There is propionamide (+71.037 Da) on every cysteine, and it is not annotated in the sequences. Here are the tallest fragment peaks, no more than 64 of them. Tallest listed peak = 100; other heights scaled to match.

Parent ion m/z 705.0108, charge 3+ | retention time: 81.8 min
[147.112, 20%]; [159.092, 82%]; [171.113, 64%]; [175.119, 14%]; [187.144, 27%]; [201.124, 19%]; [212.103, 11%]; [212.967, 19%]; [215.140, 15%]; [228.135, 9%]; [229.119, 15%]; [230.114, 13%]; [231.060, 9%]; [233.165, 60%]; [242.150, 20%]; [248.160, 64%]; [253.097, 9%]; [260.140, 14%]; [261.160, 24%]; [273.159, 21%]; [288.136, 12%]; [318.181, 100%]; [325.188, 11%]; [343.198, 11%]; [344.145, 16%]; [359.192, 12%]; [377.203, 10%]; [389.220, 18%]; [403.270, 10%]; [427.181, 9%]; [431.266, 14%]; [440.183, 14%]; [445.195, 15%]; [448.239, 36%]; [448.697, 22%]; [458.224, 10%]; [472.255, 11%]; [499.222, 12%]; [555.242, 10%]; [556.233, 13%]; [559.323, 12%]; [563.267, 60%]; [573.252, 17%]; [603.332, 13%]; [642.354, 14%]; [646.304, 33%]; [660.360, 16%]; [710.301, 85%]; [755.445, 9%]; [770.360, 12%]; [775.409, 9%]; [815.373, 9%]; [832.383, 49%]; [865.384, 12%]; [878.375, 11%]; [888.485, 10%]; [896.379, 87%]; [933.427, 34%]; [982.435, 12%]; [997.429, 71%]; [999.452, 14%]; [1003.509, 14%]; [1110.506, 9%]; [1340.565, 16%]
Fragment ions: 147.11: y(1)+, 159.09: imm. W, 171.11: b(2)+, 187.14: int. TL-CO, 201.12: int. LD-CO, 212.10: int. QT-H2O, 215.14: int. TL, 229.12: int. LD, 230.11: int. QT, 231.06: int. DD, 233.17: int. FI-CO, 242.15: int. IQ, 248.16: y(2)+, 260.14: int. TW-CO, 261.16: int. FI, 288.14: int. TW, 318.18: b(3)+, 325.19: int. IQT-H2O, 343.20: int. IQT, 344.15: int. LDD, 359.19: y(3)-H2O+, 377.20: y(3)+, 389.22: int. FIQ, 403.27: a(4)+, 431.27: b(4)+, 440.18: y(7)-NH3++, 445.20: int. TLDD, 448.24: y(4)+, 448.70: y(7)++, 458.22: int. QTLD, 499.22: y(8)++, 559.32: b(5)+, 563.27: y(5)+, 642.35: b(6)-H2O+, 646.30: y(6)-CH4SO+, 710.30: y(6)+, 755.45: b(7)-H2O+, 832.38: y(7)-CH4SO+, 878.38: y(7)-H2O+, 888.49: b(8)+, 896.38: y(7)+, 933.43: y(8)-CH4SO+, 997.43: y(8)+, 1003.51: b(9)+, 1110.51: y(9)+, 1340.57: y(11)+
Likeliest peptide: AVFIQTLDDLTWM[+15.9949]DAETK
Assignment confidence: confident
Other possibilities: nothing close
Modified residues: oxidation on M13; Elemental formula: C94H145N21O32S; Source protein: Neprilysin (MME, E1BPL8); Residues: 449-466; Taxon: Bos taurus; Observed mass: 2112.011 Da; Residues whose order the peaks leave open: A1-V2, T6-L7

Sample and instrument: Sampled organism(s): Bos taurus. Experimental condition: strain: German Holstein; material: kidney cortex and medulla; medium: total mixed ration, 15% crude protein. Peptides were generated by digestion with trypsin. The data come from Q Exactive HF.